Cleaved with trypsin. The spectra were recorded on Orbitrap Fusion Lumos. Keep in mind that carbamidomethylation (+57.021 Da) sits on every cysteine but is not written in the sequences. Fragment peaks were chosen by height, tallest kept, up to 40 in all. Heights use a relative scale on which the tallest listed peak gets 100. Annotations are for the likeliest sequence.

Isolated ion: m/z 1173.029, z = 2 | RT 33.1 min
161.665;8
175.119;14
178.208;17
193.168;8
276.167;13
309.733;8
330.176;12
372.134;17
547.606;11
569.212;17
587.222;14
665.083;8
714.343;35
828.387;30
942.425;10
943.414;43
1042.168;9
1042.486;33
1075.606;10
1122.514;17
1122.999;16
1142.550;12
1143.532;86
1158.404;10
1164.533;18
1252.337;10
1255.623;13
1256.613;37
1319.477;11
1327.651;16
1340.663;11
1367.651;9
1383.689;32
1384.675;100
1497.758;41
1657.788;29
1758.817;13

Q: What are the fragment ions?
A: 175.119 is y1, 276.167 is y2, 714.343 is y6, 828.387 is y7, 943.414 is y8, 1042.486 is y9, 1143.532 is y10, 1256.613 is y11, 1327.651 is y12, 1384.675 is y13, 1497.758 is y14, 1657.788 is y15, 1122.514 is y21++, 587.222 is b6, 1367.651 is y13-NH3, 569.212 is b6-H2O, 372.134 is int PGGC

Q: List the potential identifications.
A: TPGGCNTCLGAITVN[+0.9840]NSTSYTR
Match probability: 90%
Could also be: TPGGCNTCLGAITVNN[+0.9840]STSYTR (confidence 5%)
The fragments leave the site open.